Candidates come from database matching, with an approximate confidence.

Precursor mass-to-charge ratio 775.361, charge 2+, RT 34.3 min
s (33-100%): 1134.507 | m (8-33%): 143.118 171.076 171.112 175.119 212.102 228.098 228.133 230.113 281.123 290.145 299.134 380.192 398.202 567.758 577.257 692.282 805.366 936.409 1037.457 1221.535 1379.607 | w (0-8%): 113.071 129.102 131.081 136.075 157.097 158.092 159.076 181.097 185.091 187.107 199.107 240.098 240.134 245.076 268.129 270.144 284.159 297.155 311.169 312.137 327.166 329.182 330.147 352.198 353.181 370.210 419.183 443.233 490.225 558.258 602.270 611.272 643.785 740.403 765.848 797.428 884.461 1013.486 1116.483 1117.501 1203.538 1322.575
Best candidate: VAGTSPTMIDSAEDR (almost certain, 99%)
Chemical formula: C62H104N18O26S; Monoisotopic mass: 1548.7090 Da; Explained intensity: 79%; Backbone bonds with an ion: 13 of 14; Protein match: carbamoyl-phosphate synthase (ammonia) (PANT1444_LOCUS1860, A0A7S0HAL3); Protein positions: 189-203; Organism: Phaeocystis antarctica; Observed mass: 1548.707 Da
Marked peaks:
131.081 internal GT-28
143.118 a(2)
157.097 internal SP-28
158.092 y(1)-17
159.076 internal GT
171.112 b(2)
175.119 y(1)
181.097 internal PT-18
185.091 internal SP
199.107 internal PT
212.102 internal AGT-18
228.133 b(3)
230.113 internal AGT
245.076 internal ED
290.145 y(2)
311.169 b(4)-18
312.137 internal PTM-18
329.182 b(4)
330.147 internal PTM
398.202 b(5)-18
419.183 y(3)
443.233 internal PTMI
490.225 y(4)
558.258 internal PTMID
567.758 y(10)(2+)
577.257 y(5)
602.270 y(11)-18(2+)
611.272 y(11)(2+)
692.282 y(6)
805.366 y(7)
936.409 y(8)
1037.457 y(9)
1134.507 y(10)
1203.538 y(11)-18
1221.535 y(11)
1322.575 y(12)
1379.607 y(13)

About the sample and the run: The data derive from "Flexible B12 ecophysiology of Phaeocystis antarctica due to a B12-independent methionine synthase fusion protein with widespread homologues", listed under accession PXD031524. The sample is from Phaeocystis antarctica. Digestion of the proteins employed trypsin. Data were collected on Q Exactive.